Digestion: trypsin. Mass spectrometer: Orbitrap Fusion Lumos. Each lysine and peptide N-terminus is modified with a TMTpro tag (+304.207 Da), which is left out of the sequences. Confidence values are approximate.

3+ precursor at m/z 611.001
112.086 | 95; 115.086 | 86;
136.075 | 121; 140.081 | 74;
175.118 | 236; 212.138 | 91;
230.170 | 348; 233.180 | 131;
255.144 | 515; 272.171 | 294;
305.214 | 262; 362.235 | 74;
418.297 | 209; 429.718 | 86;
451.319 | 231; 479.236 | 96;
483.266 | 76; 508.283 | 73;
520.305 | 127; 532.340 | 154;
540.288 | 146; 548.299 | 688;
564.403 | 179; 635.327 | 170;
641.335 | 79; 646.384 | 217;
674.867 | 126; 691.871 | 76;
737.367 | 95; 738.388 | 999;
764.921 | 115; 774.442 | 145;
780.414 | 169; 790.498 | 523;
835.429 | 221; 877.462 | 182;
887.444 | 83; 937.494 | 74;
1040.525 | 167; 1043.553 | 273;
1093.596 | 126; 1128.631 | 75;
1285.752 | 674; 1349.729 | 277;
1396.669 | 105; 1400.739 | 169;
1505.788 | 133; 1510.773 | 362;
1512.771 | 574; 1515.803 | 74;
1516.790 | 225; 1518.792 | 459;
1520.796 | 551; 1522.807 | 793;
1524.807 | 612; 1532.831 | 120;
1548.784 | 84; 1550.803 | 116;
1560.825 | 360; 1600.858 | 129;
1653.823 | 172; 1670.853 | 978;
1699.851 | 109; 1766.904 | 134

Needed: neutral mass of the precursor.
1829.981 Da, where the mass equals 3 times (m/z − 1.00728).

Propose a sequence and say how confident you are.
LNNQYRPTGPNPR
Confidence: very high

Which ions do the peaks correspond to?
y7 = 738.388; y2-17 = 255.144; y2 = 272.171; whole tag = 305.214; y1 = 175.118; b3 = 646.384; b1 = 418.297; y8-17 = 877.462; b11(2+) = 780.414; y9-17 = 1040.525; b2 = 532.340; y5 = 540.288; b4 = 774.442; b6 = 1093.596; b9(2+) = 674.867; immonium Y = 136.075; y12-17 = 1396.669; immonium R-17 = 112.086; y6 = 641.335; y4 = 483.266

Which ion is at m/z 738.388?
At m/z 738.388 the ion is y7, which denotes the last 7 residues (PTGPNPR), charge 1+.

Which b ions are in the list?
b1, b2, b3, b4, b6, b9 and b11.